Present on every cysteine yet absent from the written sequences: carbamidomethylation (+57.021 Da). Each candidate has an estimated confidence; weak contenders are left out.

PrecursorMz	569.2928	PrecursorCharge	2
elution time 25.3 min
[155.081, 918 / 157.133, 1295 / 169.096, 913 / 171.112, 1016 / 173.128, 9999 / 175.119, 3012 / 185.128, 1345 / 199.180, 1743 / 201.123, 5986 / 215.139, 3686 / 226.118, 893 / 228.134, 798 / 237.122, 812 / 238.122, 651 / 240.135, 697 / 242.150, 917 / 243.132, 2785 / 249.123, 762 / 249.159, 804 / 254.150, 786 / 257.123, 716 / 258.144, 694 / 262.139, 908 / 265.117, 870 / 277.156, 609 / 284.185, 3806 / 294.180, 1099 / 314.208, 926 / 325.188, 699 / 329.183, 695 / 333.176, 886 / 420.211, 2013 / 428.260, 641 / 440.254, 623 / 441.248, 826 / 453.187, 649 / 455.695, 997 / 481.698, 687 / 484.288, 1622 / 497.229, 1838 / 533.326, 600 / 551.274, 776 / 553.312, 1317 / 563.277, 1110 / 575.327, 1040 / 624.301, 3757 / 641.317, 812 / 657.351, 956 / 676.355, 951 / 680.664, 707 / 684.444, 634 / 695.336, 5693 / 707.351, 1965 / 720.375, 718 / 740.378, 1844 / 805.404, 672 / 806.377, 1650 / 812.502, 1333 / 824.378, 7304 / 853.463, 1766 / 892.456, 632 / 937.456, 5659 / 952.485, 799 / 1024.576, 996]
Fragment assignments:
  262.139 y2 +DK
  333.176 y3 +A
  420.211 y4 +S
  624.301 y6 +GF
  695.336 y7 +A
  824.378 y8 +E
  937.456 y9 +I
  201.123 b2 +SL
  314.208 b3 +I
  805.404 b8
  806.377 y8-H2O
  173.128 a2
  215.139 internal-IE-CO
  243.132 internal-IE
Possible sequences:
  SLIEAGFSADK - 99%
Theoretical neutral mass: 1136.5714 Da | Precursor mass error: -0.3 ppm | Matched intensity: 49% | Backbone bonds with an ion: 7 of 10 | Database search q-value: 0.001 | Observed mass: 1136.571 Da | Order taken from the database: S1-L2, G6-F7, D10-K11

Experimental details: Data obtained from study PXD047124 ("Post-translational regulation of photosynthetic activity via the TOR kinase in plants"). Sample organism: Nicotiana benthamiana. Recorded for this sample: material: leaf. The digestion used trypsin. The mass spectrometer used was Q Exactive, with HCD as the fragmentation method.